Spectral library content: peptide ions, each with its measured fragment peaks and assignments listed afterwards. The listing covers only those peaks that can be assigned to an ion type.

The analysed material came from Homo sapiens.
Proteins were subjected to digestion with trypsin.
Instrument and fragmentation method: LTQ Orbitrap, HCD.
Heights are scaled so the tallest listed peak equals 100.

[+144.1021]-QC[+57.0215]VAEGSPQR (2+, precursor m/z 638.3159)
158.092 13 y1-NH3
175.119 26 y1
226.119 33 internal PQ
245.173 13 a1
273.170 27 b1
383.202 19 y3-NH3
400.228 21 y3
433.200 34 b2
487.264 26 y4
532.269 35 b3
544.284 100 y5
603.306 29 b4
629.799 51 parent-NH3²⁺
673.328 29 y6
732.349 20 b5
744.364 52 y7
1003.461 22 y9
Confidence: confident

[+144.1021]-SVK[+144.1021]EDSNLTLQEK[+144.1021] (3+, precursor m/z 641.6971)
145.108 19 cleaved tag
291.215 62 y1
366.728 11 b4²⁺
402.247 35 y2-H2O
420.258 32 y2
424.242 100 b5²⁺
467.759 9 b6²⁺
515.773 12 b7-H2O²⁺
516.268 10 b7-NH3²⁺
524.779 70 b7²⁺
530.305 25 y3-H2O
531.288 45 y3-NH3
548.315 15 y3
581.322 16 b8²⁺
622.840 37 b9-H2O²⁺
631.844 6 b9²⁺
635.694 8 parent-H2O³⁺
636.025 18 parent-NH3³⁺
661.400 36 y4
762.448 22 y5
Confidence: confident

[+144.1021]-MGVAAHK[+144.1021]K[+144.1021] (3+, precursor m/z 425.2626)
110.071 85 immonium H
145.108 40 cleaved tag
282.209 8 y2²⁺
291.214 100 y1
350.738 37 y3²⁺
386.257 23 y4²⁺
404.244 19 a3
410.261 10 internal HK[+144.1021]
421.775 34 y5²⁺
432.239 16 b3
471.311 13 y6²⁺
499.820 51 y7²⁺
503.276 16 b4
563.411 33 y2
574.314 8 b5
700.470 14 y3
Confidence: confident

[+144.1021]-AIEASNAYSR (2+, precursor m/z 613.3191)
136.076 23 immonium Y
158.092 21 y1-NH3
175.119 29 y1
188.154 25 a1
216.149 36 b1
329.232 25 b2
458.275 100 b3
496.252 19 y4
529.313 28 b4
610.291 22 y5
697.325 58 y6
768.363 86 y7
801.429 19 b7
897.405 39 y8
1010.490 23 y9
Confidence: confident

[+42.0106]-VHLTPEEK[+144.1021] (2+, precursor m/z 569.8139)
110.071 100 immonium H
145.109 11 cleaved tag
251.150 19 a2
261.134 7 b2-H2O
279.145 34 b2
291.214 38 y1
402.246 23 y2-H2O
420.257 25 y2
490.270 9 y7-H2O²⁺
493.278 6 b4
499.273 6 y7²⁺
531.290 7 y3-H2O
572.317 12 b5-H2O
646.352 74 y4
747.399 30 y5
860.479 6 y6
Confidence: confident